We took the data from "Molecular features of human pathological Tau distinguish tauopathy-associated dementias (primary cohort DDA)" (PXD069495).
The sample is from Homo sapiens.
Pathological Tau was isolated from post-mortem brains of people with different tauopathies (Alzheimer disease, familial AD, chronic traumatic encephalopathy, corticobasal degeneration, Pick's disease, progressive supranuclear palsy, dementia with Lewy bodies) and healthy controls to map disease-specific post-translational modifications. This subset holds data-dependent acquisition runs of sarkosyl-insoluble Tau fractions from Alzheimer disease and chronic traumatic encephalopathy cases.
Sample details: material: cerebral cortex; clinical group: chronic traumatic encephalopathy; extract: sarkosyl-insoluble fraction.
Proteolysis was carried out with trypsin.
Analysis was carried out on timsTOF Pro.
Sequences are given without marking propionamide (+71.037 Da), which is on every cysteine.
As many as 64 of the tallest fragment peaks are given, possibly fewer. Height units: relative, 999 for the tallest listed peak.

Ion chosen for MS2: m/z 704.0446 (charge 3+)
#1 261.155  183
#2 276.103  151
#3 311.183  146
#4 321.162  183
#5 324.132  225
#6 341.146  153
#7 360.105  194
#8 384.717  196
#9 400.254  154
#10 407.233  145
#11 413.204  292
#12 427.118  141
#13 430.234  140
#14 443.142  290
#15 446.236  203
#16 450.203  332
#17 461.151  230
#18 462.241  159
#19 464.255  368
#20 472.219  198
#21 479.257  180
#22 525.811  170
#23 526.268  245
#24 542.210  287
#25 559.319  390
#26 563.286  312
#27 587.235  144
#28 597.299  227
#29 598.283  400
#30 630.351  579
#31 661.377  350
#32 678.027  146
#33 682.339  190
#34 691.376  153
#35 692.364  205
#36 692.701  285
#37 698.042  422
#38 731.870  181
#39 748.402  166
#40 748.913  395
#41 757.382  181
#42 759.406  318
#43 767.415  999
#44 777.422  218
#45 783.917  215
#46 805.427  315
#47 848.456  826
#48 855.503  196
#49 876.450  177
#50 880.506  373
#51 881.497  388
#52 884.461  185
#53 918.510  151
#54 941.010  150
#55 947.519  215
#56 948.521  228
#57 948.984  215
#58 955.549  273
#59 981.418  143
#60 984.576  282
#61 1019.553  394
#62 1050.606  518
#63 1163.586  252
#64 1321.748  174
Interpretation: QTISNACGTIGLIHAIANNK
ID confidence: very strong, 99%
Modifications: only the fixed ones | Precursor mass error: +5.6 ppm | Backbone bonds with an ion: 13 of 19 | Residues whose order the peaks leave open: Q1-T2, G8-I10, G11-L12, A17-N18, N19-K20
Marked peaks: y2 = 261.155; y4 = 446.236; y5 = 559.319; y6 = 630.351; y7 = 767.415; y8 = 880.506; y10 = 1050.606; y10++ = 525.811; y13 = 1321.748; y13++ = 661.377; y14++ = 748.402; y15++ = 783.917; y17++ = 884.461; y18++ = 941.010; b4 = 430.234; b4-NH3 = 413.204; b5-H2O = 526.268; b6-H2O = 597.299; b6-NH3 = 598.283; b14-H2O++ = 731.870; precursor-H2O+++ = 698.042